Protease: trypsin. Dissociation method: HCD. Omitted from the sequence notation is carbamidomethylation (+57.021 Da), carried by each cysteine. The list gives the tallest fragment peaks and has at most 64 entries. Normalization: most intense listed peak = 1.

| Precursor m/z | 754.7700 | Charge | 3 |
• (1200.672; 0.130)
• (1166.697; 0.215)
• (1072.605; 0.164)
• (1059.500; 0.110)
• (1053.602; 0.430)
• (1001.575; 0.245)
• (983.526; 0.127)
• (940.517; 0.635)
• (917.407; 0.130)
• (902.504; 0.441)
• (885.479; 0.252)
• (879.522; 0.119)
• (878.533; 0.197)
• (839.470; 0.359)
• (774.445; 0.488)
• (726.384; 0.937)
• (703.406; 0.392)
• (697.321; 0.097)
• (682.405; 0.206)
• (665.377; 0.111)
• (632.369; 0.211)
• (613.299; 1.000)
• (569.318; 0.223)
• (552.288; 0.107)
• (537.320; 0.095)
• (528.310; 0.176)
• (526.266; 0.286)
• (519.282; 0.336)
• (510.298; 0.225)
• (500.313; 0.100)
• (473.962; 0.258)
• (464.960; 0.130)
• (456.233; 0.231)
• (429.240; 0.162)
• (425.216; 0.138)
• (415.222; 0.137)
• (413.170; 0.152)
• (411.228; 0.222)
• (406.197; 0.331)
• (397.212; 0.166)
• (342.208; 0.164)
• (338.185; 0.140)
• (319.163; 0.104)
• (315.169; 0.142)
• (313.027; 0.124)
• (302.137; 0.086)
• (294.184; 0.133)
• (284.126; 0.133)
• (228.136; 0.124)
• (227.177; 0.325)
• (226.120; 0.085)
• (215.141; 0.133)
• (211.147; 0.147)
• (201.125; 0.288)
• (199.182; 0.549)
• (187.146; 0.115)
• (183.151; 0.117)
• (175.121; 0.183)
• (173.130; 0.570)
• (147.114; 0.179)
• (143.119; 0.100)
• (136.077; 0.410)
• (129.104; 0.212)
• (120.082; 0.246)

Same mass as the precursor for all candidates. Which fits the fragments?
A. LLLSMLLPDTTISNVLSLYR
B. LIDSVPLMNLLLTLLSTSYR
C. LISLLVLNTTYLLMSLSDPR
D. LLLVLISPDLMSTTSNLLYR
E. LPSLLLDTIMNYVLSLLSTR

Answer: B
Compare the matched b and y ions: 3 for A, 15 for B, 2 for C, 3 for D and 2 for E.

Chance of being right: 99%
What each peak is: 613.299: y5 | 726.384: y6 | 940.517: y8 | 173.130: internal LS-CO | 199.182: a2 | 1053.602: y9 | 136.077: imm. Y | 839.470: y7 | 227.177: b2 | 201.125: internal LS | 526.266: y4 | 456.233: internal PLMN | 510.298: b5-H2O | 569.318: internal PLMNL | 411.228: b4-H2O | 1166.697: y10 | 682.405: internal PLMNLL | 175.121: y1 | 528.310: b5 | 342.208: b3 | 429.240: b4 | 211.147: internal PL | 338.185: y2 | 425.216: y3 | 415.222: internal IDSV | 284.126: internal DSV-H2O | 215.141: internal LT | 983.526: b9 | 228.136: internal NL | 183.151: internal PL-CO | 187.146: internal LT-CO | 500.313: a5 | 302.137: internal DSV